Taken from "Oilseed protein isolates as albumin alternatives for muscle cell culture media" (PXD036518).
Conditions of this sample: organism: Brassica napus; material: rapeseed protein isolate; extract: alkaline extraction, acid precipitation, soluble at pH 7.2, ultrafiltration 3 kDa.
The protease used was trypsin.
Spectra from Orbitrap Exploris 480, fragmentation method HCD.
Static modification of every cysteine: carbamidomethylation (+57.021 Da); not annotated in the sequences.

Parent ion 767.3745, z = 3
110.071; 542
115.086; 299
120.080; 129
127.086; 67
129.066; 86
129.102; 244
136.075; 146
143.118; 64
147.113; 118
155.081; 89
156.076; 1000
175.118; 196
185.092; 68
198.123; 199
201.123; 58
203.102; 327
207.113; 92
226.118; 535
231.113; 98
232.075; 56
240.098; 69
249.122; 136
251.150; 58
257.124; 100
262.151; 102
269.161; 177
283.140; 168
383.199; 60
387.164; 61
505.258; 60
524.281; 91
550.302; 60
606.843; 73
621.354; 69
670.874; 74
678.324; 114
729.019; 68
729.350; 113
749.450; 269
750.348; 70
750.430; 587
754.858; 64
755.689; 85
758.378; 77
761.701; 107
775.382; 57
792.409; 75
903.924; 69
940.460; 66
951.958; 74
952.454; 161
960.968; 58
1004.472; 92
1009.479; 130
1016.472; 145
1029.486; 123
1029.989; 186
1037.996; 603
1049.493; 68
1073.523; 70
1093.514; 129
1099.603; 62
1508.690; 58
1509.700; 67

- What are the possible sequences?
  PQGPQQRPPLLQQCCNELH, 99%

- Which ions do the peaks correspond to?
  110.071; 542 immonium H
115.086; 299 unknown
120.080; 129 unknown
127.086; 67 int. GP-CO
129.066; 86 unknown
129.102; 244 unknown
136.075; 146 unknown
143.118; 64 unknown
147.113; 118 unknown
155.081; 89 int. GP
156.076; 1000 y1
175.118; 196 unknown
185.092; 68 unknown
198.123; 199 a2
201.123; 58 unknown
203.102; 327 unknown
207.113; 92 unknown
226.118; 535 b2
231.113; 98 unknown
232.075; 56 unknown
240.098; 69 unknown
249.122; 136 unknown
251.150; 58 y2-H2O
257.124; 100 int. QQ
262.151; 102 unknown
269.161; 177 y2
283.140; 168 b3
383.199; 60 unknown
387.164; 61 unknown
505.258; 60 unknown
524.281; 91 unknown
550.302; 60 b10^2
606.843; 73 b11^2
621.354; 69 unknown
670.874; 74 b12^2
678.324; 114 unknown
729.019; 68 unknown
729.350; 113 unknown
749.450; 269 unknown
750.348; 70 unknown
750.430; 587 unknown
754.858; 64 y12^2
755.689; 85 unknown
758.378; 77 unknown
761.701; 107 precursor-NH3^3
775.382; 57 b7-NH3
792.409; 75 b7
903.924; 69 unknown
940.460; 66 unknown
951.958; 74 b16^2
952.454; 161 y15-NH3^2
960.968; 58 y15^2
1004.472; 92 unknown
1009.479; 130 y16^2
1016.472; 145 b17^2
1029.486; 123 y17-NH3^2
1029.989; 186 y17-NH3^2+i
1037.996; 603 y17^2
1049.493; 68 unknown
1073.523; 70 unknown
1093.514; 129 y18-NH3^2
1099.603; 62 b10
1508.690; 58 y12
1509.700; 67 y12+i

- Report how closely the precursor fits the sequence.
  Against the calculated m/z of 767.3723, the error is +2.9 ppm.